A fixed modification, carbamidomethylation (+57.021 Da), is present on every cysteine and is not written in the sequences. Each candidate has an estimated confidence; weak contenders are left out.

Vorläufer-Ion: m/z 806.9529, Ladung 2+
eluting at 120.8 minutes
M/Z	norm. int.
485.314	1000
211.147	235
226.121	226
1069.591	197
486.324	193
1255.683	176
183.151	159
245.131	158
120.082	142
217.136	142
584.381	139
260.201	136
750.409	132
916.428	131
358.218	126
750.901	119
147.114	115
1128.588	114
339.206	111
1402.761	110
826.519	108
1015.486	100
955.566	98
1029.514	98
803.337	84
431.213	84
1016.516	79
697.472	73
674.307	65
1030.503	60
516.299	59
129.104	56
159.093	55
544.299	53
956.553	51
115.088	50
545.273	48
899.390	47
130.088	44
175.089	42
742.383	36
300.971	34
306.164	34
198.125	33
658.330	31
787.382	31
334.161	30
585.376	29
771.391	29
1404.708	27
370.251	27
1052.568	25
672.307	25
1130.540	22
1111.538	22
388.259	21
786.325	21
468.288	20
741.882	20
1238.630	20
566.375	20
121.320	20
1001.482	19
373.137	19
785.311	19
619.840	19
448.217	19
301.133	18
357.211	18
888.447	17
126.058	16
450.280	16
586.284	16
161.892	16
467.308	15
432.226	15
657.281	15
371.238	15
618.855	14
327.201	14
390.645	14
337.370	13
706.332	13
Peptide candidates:
#1 LPFWNEEIVPQIK: 99%
Mods: none; Molecular formula: C78H117N17O20; Calculated monoisotopic mass: 1611.8661 Da; Mass error: +15.6 ppm; Bonds covered: 12 of 12; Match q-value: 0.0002; Observed mass: 1611.891 Da; Termini: one end was not made by the enzyme
Fragment matches: 120.082 = Imm-F, 129.104 = y1-H2O, 130.088 = y1-NH3, 147.114 = y1, 159.093 = Imm-W, 183.151 = a2, 198.125 = PQ-CO internal, 211.147 = b2, 217.136 = PF-CO internal, 226.121 = PQ internal, 245.131 = PF internal, 260.201 = y2, 301.133 = WN internal, 306.164 = FW-CO internal, 334.161 = FW internal, 339.206 = PQI internal, 358.218 = b3, 370.251 = y3-H2O, 371.238 = y3-NH3, 373.137 = NEE internal, 388.259 = y3, 431.213 = PFW internal, 468.288 = y4-NH3, 485.314 = y4, 516.299 = a4, 544.299 = b4, 584.381 = y5, 619.840 = y10-NH3^2, 658.330 = b5, 697.472 = y6, 741.882 = y12-NH3^2, 742.383 = y12-NH3^2 M+1, 750.409 = y12^2, 787.382 = b6, 826.519 = y7, 899.390 = b7-NH3, 916.428 = b7, 955.566 = y8, 1029.514 = b8, 1052.568 = y9-NH3, 1069.591 = y9, 1111.538 = b9-NH3, 1128.588 = b9, 1238.630 = y10-NH3, 1255.683 = y10, 1402.761 = y11

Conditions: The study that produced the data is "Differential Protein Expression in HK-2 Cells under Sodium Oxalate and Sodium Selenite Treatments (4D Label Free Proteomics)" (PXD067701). Derived from Homo sapiens. Experimental condition: strain: HK-2; material: cells. Peptides were generated by digestion with trypsin. Fragmentation was carried out by HCD, with Q Exactive as the instrument.